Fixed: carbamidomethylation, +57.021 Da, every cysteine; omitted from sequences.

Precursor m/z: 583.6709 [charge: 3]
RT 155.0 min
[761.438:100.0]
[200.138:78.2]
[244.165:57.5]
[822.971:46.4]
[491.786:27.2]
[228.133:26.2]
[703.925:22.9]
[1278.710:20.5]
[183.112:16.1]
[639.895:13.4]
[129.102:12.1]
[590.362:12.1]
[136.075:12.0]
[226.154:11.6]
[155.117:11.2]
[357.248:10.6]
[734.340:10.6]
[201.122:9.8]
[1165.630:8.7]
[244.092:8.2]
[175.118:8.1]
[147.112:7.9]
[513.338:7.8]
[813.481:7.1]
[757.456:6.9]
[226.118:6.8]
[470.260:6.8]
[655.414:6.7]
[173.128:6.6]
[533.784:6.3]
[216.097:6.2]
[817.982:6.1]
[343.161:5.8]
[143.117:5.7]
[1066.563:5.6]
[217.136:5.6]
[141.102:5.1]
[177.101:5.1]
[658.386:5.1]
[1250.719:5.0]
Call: NLDQVRPISAAAGVLPK
Confidence in the match: 99%
Alternative assignments: -
Modifications: none | Molecular formula: C77H133N23O23 | Intensity explained: 69% | Cleavages seen: 12 of 16 | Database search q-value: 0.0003 | Neutral mass: 1747.991 Da
Assigned peaks:
  147.112 y1
  244.165 y2
  357.248 y3
  513.338 y5
  655.414 y7
  813.481 y9
  590.362 y12^2+
  639.895 y13^2+
  703.925 y14^2+
  761.438 y15^2+
  817.982 y16^2+
  228.133 b2
  343.161 b3
  1165.630 b11
  129.102 y1-18
  226.154 y2-18
  200.138 a2
  173.128 int(IS-28)
  183.112 int(IS-18)
  201.122 int(IS)
  216.097 int(DQ-28)
  244.092 int(DQ)

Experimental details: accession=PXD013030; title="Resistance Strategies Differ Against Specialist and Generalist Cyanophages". Sample conditions: organism: Synechococcus; treatment: cyanophage infection. The proteins were cleaved with trypsin. Run on Q Exactive, fragmented with HCD.